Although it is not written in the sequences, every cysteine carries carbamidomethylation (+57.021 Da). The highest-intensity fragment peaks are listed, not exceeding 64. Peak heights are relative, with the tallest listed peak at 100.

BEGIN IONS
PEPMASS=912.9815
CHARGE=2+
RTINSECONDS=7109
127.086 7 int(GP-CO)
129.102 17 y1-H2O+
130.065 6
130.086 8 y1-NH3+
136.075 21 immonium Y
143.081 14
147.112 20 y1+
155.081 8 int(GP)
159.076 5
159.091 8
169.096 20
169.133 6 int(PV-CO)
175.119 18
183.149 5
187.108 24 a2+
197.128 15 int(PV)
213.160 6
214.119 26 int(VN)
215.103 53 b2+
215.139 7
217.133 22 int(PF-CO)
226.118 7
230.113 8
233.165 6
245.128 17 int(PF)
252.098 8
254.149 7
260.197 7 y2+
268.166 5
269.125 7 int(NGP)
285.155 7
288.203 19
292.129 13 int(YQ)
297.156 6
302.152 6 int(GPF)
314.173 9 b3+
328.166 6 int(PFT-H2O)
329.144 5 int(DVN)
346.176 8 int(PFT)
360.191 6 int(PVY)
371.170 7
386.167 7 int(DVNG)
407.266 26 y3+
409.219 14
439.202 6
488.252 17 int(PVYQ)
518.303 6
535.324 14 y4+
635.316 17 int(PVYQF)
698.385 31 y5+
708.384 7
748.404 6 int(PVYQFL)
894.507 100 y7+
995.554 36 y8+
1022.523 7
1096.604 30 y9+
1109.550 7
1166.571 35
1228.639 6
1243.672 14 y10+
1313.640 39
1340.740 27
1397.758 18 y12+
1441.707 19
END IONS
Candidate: VDVNGPFTTPVYQFLK (99%)
Mass error: +1.5 ppm
Cleavages seen: 12 of 15
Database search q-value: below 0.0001

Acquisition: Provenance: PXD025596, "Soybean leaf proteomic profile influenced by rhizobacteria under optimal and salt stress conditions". Organism(s): Glycine max. Recorded for this sample: material: leaf; setting: growth chamber, vermiculite; time: 28 days after planting. Proteins were cut into peptides with trypsin. The mass spectrometer used for acquisition was Q Exactive HF.